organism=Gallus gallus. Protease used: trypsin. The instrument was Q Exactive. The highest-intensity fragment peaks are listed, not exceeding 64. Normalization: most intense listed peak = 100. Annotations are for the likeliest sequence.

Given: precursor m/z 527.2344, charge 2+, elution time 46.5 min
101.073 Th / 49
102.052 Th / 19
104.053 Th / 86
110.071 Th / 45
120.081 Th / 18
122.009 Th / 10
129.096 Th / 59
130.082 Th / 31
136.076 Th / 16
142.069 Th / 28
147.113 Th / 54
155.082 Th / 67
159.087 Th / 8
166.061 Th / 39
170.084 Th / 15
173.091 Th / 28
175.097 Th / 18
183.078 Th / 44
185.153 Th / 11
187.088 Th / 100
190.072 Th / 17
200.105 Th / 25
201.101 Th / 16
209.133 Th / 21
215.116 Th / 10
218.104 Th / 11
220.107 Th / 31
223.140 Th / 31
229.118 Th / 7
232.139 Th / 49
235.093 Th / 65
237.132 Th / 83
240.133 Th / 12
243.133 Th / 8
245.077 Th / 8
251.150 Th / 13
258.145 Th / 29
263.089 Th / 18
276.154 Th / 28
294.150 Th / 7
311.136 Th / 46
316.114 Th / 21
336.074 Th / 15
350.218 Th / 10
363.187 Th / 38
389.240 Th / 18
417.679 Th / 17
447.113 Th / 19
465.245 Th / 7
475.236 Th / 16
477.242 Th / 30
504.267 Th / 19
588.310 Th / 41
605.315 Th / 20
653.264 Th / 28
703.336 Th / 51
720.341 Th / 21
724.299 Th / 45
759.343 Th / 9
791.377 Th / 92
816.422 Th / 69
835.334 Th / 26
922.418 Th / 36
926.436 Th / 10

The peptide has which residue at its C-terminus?
Lysine, written K.

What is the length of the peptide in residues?
It has 9 residues.

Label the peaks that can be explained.
* 147.113 = y1 +K
* 276.154 = y2 +E
* 363.187 = y3 +S
* 605.315 = y5 +EL
* 720.341 = y6 +D
* 791.377 = y7 +A
* 922.418 = y8 +M
* 263.089 = b2 +MM
* 258.145 = y2-H2O
* 245.077 = b2-H2O
* 316.114 = b3-H2O
* 235.093 = a2
* 104.053 = imm. M

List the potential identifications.
MMADELSEK
Est. probability: 99%
Likely also present: VHIDIGADGR (2+), giving y2 232.139, b2 237.132, b3 350.218, b4 465.245, y6 588.310, y7 703.336, y8 816.422